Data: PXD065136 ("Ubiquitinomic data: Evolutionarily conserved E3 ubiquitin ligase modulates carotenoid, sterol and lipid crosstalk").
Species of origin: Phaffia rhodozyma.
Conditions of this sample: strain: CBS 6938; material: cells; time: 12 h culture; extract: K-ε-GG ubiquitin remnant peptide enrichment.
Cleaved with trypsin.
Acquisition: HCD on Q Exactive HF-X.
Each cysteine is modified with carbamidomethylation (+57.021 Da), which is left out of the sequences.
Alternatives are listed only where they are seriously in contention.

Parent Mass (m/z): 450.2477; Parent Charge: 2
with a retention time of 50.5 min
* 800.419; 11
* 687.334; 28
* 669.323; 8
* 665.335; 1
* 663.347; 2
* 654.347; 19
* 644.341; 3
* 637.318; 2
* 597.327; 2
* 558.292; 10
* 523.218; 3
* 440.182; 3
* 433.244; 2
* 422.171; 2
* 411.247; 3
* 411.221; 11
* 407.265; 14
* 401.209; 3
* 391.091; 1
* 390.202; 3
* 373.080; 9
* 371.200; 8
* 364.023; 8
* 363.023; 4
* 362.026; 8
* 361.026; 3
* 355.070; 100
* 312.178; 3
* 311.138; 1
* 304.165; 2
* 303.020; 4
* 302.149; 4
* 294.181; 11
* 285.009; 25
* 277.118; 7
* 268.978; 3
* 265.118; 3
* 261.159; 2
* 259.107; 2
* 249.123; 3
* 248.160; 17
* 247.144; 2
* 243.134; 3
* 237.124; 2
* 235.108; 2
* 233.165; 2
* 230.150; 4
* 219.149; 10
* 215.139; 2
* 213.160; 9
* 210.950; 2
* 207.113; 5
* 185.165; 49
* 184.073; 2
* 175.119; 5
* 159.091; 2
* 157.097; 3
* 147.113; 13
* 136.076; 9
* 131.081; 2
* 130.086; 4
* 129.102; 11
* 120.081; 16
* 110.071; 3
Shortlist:
  VIEFYTK	0.99
Modifications: none
Calculated mass: 898.4800 Da
Error: +0.9 ppm
Matched intensity: 40%
Observed mass: 898.481 Da
Explained peaks: 147.113 = y1; 248.160 = y2; 411.221 = y3; 558.292 = y4; 687.334 = y5; 800.419 = y6; 213.160 = b2; 129.102 = y1-H2O; 130.086 = y1-NH3; 230.150 = y2-H2O; 669.323 = y5-H2O; 185.165 = a2; 390.202 = internal IEF; 422.171 = internal EFY-H2O; 440.182 = internal EFY; 120.081 = immonium F; 136.076 = immonium Y
Probably co-isolated: VFGWVHR, 2+, precursor 450.75. Ions: 175.119 = y1; 247.144 = b2; 304.165 = b3; 312.178 = y2; 411.247 = y3; 597.327 = y4; 654.347 = y5